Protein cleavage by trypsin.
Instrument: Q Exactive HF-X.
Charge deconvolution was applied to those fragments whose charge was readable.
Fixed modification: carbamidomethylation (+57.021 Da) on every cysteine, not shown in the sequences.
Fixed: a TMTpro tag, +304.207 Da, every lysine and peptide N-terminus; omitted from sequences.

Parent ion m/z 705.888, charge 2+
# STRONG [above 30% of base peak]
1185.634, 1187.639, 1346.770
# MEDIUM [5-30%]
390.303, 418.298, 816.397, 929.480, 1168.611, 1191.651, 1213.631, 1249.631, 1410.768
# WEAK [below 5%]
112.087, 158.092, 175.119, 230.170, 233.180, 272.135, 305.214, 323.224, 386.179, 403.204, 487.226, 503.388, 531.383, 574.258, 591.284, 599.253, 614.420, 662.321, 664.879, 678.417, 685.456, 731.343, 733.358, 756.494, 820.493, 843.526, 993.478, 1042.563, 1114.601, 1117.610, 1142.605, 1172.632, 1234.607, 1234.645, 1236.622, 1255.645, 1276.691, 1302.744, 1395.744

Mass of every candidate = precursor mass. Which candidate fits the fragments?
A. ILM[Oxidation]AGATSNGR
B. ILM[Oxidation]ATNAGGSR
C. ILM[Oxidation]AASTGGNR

The answer is ILM[Oxidation]AASTGGNR, option C.

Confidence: 99%
Peak labels: 112.09 Imm-R-NH3 | 158.09 y1-NH3 | 175.12 y1 | 272.14 y2-NH3 | 305.21 cleaved tag | 386.18 y4-NH3 | 390.30 a1 | 403.20 y4 | 418.30 b1 | 487.23 y5-NH3 | 503.39 a2 | 531.38 b2 | 574.26 y6-NH3 | 591.28 y6 | 614.42 b3-CH4SO | 662.32 y7 | 678.42 b3 | 685.46 b4-CH4SO | 733.36 y8 | 756.49 b5-CH4SO | 816.40 y9-CH4SO | 820.49 b5 | 843.53 b6-CH4SO | 929.48 y10-CH4SO | 993.48 y10 | 1410.77 precursor